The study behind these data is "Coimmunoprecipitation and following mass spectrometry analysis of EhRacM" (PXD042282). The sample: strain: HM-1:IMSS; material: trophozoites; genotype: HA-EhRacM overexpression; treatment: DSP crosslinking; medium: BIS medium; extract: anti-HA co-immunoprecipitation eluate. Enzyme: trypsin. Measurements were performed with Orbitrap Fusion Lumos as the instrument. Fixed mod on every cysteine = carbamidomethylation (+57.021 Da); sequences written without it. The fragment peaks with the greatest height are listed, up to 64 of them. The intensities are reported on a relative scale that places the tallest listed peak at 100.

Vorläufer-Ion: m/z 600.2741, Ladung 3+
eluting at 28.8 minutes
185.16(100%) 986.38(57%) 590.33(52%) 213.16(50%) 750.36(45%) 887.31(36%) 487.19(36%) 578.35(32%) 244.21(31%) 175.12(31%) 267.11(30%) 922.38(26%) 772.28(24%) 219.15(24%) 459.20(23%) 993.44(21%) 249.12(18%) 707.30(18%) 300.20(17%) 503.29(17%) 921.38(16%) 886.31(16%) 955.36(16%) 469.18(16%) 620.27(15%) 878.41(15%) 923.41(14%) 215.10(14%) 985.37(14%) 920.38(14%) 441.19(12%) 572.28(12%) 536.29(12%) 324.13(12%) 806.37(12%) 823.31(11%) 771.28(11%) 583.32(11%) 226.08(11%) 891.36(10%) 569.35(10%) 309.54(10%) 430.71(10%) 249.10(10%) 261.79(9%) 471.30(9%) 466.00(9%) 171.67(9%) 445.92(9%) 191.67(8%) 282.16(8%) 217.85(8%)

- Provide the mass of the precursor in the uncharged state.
  1797.800 Da; that is (m/z − 1.00728) times 3.

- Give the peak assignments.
  590.33 y5, 750.36 y6, 175.12 y1, 993.44 y8, 707.30 b6, 503.29 y4, 620.27 b5, 878.41 y7, 806.37 b7, 430.71 y7-H2O²⁺

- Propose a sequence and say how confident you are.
  KM[+15.9949]SQESVDQCSTNLR
Posterior probability: 0.99